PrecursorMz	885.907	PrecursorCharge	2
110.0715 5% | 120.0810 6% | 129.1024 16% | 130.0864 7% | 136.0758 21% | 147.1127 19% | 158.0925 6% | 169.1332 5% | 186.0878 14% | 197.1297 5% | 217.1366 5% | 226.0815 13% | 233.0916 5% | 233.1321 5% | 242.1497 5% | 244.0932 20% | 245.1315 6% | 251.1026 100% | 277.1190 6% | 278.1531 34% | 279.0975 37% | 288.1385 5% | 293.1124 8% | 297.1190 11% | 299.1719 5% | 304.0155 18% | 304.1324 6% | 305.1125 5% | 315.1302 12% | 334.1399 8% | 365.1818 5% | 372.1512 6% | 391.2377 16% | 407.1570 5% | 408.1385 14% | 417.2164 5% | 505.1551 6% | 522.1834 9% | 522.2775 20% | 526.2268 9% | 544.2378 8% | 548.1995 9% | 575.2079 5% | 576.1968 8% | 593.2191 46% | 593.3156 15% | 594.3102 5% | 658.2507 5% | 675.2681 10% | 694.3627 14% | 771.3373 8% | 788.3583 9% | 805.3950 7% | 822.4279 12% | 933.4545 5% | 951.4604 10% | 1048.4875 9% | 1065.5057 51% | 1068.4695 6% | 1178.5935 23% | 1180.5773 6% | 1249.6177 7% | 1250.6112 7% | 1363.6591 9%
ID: DYENAINEQTAMIMK
Certainty: 0.99
Modified residues: none
Molecular formula: C74H119N19O27S2
Theoretical neutral mass: 1769.7964 Da
Backbone bonds with an ion: 13 of 14
Organism: Helicobacter cinaedi
Neutral mass: 1769.799 Da
Interpreted peaks: {"a2": 251.1026, "y9": 1065.5057, "b5": 593.2191, "b2": 279.0975, "y2": 278.1531, "y10": 1178.5935, "immonium Y": 136.0758, "internal EN": 244.0932, "y4": 522.2775, "y1": 147.1127, "y3": 391.2377, "y1-H2O": 129.1024, "y5": 593.3156, "internal NA": 186.0878, "b3": 408.1385, "y6": 694.3627, "internal EN-H2O": 226.0815, "internal ENA": 315.1302, "y7": 822.4279, "internal ENA-H2O": 297.1190, "y8": 951.4604, "y9-NH3": 1048.4875, "b4": 522.1834, "y12": 1363.6591, "b5-NH3": 576.1968, "internal YE": 293.1124, "y11 13C": 1250.6112, "y11": 1249.6177, "y1-NH3": 130.0864, "y7-NH3": 805.3950, "internal NEQ": 372.1512, "internal NA-CO": 158.0925, "internal TAM": 304.1324, "internal MI": 245.1315, "b4-NH3": 505.1551, "internal NAI": 299.1719, "internal YEN": 407.1570, "internal MI-CO": 217.1366, "internal TAMI": 417.2164, "y8-H2O": 933.4545, "b5-H2O": 575.2079}

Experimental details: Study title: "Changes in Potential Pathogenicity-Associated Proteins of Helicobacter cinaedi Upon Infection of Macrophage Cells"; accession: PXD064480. Sample origin: Helicobacter cinaedi CCUG 18818 = ATCC BAA-847. Experimental condition: strain: ATCC BAA-847. The digesting enzyme was trypsin. Which instrument? Q Exactive HF.